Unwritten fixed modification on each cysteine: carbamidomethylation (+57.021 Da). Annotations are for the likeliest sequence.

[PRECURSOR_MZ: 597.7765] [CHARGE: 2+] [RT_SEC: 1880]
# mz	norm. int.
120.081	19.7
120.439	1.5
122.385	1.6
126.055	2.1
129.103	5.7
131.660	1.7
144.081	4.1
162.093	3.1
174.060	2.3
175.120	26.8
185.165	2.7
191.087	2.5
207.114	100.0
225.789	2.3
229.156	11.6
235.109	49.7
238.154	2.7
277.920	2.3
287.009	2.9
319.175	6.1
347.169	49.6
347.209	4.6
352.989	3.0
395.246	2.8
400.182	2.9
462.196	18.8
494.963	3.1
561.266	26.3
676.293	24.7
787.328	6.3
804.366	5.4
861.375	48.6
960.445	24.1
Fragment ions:
imm. F: 120.081
y1: 175.120
a2: 207.114
b2: 235.109
y3: 347.169
int. VGQD: 400.182
y4: 462.196
y5: 561.266
y6: 676.293
y7-NH3: 787.328
y8: 861.375
y9: 960.445
ID: SFVGQDVDGDR - 99%
Formula: C49H75N15O20
Monoisotopic mass: 1193.5313 Da
Matched intensity: 84%
Backbone bonds with an ion: 7 of 10
Protein: CTP synthase 2 (CTPS2, Q9NRF8)

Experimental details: The sample comes from Homo sapiens. Method used for fragmentation: HCD.